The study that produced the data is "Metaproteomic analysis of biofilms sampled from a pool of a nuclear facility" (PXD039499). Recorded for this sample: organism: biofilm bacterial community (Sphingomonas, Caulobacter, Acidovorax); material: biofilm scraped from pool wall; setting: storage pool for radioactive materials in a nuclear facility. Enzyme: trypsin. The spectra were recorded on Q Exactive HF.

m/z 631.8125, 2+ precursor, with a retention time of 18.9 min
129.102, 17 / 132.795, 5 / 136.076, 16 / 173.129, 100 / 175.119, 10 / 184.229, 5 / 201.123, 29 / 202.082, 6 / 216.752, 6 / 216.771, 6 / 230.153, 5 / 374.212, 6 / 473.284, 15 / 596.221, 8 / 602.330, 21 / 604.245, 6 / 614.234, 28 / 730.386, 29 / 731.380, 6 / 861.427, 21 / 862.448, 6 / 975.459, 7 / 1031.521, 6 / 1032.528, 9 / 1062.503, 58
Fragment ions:
ion	m/z
y1	175.119
y3	374.212
y4	473.284
y5	602.330
y6	730.386
y7	861.427
y9	1062.503
b2	201.123
a2	173.129
SN internal	202.082
Peptide call: TVSNMQEVQAR, confident, 99%
Modifications: none; Molecular formula: C50H87N17O19S; Calculated monoisotopic mass: 1261.6085 Da; Mass error: +1.6 ppm; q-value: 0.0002; Precursor neutral mass: 1261.610 Da; Residues the ladder does not order: T1-V2, S3-N4, Q9-A10